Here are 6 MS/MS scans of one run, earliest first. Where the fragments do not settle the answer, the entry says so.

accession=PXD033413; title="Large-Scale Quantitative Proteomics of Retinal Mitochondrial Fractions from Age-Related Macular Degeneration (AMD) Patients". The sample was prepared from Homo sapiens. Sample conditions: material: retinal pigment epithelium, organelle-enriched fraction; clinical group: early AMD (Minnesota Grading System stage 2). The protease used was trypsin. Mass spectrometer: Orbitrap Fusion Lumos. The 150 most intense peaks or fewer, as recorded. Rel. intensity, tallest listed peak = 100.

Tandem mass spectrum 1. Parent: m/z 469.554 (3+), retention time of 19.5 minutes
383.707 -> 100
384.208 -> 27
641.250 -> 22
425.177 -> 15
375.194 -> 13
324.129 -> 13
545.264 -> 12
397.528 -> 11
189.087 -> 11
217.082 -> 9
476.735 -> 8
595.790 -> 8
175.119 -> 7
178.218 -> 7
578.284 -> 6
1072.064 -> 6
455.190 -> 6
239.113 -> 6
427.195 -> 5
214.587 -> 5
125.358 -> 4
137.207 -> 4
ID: SETHADPHNSRR
Confidence in the match: probable, 90%
Taxon: Homo sapiens
Identified fragments: y1 175.119; a2 189.087; b2 217.082; internal-TH 239.113; internal-HAD 324.129; y6-17^2 375.194; y6^2 383.707; y6^2 M+1 384.208; y10^3 397.528; internal-THAD 425.177; a4 427.195; b4 455.190; y8^2 476.735; y9^2 545.264; y10^2 595.790; b6 641.250

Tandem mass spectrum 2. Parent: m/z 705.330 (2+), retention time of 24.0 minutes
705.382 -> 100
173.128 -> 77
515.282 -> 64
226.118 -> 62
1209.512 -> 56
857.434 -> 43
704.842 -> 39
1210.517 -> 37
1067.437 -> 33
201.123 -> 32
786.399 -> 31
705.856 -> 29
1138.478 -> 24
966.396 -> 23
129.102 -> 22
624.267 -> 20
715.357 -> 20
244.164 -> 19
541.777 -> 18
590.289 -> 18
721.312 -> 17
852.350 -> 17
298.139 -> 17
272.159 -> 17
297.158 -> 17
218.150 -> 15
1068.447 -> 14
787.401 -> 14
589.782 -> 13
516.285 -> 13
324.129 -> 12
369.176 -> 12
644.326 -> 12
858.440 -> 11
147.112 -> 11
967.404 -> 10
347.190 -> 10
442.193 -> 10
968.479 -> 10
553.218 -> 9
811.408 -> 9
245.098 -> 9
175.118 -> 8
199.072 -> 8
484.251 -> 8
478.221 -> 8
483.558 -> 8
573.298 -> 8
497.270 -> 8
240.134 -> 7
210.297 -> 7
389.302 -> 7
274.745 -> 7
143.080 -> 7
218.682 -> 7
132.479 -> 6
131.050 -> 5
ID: (pyro)-ESEPQAAAEPAEAK
Confidence in the match: likely, 70%
Other possibilities: something else - unlikely, 30%
Identified fragments: y1-18 129.102; y1 147.112; b2 199.072; y2-17 201.123; y2 218.150; internal-PQA 297.158; internal-AEP 298.139; y3 347.190; internal-AAEP 369.176; internal-SEPQ 442.193; y10-18^2 484.251; y5-18 497.270; y5 515.282; y5 M+1 516.285; y11^2 541.777; b5 553.218; b6 624.267; y6 644.326; y7 715.357; y8 786.399; y8 M+1 787.401; y9 857.434; y9 M+1 858.440; y10-17 968.479

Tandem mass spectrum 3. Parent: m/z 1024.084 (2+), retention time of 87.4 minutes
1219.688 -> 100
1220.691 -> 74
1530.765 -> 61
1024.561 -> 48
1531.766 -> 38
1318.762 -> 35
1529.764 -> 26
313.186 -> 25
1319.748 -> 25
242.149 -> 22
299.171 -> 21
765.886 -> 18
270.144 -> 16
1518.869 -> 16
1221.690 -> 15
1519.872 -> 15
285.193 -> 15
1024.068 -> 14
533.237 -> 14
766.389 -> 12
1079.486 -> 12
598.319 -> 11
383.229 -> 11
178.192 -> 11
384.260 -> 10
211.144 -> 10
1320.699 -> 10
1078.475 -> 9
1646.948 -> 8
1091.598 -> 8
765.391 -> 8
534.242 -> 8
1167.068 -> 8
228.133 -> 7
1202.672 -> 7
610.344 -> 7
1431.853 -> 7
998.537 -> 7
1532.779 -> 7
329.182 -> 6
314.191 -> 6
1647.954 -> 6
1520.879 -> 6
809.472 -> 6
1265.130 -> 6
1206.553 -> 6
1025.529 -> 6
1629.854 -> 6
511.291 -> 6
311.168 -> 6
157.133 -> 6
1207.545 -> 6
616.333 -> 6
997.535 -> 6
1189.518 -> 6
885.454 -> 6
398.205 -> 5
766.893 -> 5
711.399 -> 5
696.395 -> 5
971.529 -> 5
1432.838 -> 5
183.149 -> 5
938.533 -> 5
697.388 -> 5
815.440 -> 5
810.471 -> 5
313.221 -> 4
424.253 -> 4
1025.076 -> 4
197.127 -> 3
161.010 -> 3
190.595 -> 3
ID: ISSIQSIVPALEIANAHRK
Confidence in the match: probable, 90%
Taxon: Homo sapiens
Identified fragments: b3-18 270.144; internal-IAN 299.171; internal-SIQ 329.182; b4-18 383.229; b5-18 511.291; b6-18 598.319; y11^2 610.344; b6 616.333; y6 696.395; b7-18 711.399; y7 809.472; y7 M+1 810.471; y8 938.533; y11-17 1202.672; y11 1219.688; y11 M+1 1220.691; y11 M+2 1221.690; y12 1318.762; y13 1431.853; y14 1518.869; y14 M+1 1519.872; y14 M+2 1520.879; y15 1646.948; y15 M+1 1647.954

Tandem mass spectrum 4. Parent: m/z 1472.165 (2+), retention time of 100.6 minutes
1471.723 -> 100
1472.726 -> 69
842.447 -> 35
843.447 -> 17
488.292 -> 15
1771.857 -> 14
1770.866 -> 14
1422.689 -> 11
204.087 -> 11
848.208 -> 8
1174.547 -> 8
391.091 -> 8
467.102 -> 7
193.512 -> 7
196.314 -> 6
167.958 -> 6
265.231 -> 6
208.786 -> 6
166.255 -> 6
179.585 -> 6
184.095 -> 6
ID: C(cam)DDSVGYFVEPC(cam)IVESKDPQEPIMK selected as M+1
Confidence in the match: possible, 60%
Other possibilities: something else - possible, 40%
Identified fragments: b3 391.091; y4 488.292; y7 842.447; y7 M+1 843.447; y20-18^2 1174.547; y15 1770.866; y15 M+1 1771.857

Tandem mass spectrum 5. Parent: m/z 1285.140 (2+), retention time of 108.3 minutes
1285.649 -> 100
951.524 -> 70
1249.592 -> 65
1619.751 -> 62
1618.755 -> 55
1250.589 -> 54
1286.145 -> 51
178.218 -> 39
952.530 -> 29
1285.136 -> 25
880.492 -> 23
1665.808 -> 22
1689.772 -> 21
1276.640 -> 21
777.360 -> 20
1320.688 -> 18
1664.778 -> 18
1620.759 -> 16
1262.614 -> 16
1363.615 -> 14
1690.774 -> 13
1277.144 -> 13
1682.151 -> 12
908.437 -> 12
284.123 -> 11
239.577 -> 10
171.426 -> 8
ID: KPADLQNLAPGTNPPFMTFD(-h2o)GEVK
Confidence in the match: unlikely, 25%
Other possibilities: KPADLQNLAPGTNPPFMT(-h2o)FDGEVK - unlikely, 10%; something else - likely, 65%
Identified fragments under the best match: internal-PAD 284.123; b8 880.492; b9 951.524; b9 M+1 952.530; y11 1249.592; y11 M+1 1250.589; prec^2 1285.136; b13 1320.688; y15 1618.755; y15 M+1 1619.751; y15 M+2 1620.759

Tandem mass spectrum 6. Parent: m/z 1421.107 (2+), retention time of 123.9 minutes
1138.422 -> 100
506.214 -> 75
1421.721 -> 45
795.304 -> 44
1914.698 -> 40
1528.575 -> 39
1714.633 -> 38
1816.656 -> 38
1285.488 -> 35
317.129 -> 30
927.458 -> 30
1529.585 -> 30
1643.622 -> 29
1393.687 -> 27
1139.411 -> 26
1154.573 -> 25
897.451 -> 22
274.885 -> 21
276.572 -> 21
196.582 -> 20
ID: GVC(cam)ISPEAIVTADGADFPMDSSN(deam)GNC(cam)R
Confidence in the match: probable, 90%
Taxon: Homo sapiens
Identified fragments: b3 317.129; y4 506.214; y7 795.304; b9 927.458; y10 1138.422; y11 1285.488; y14 1528.575; y14 M+1 1529.585; y15 1643.622; y16 1714.633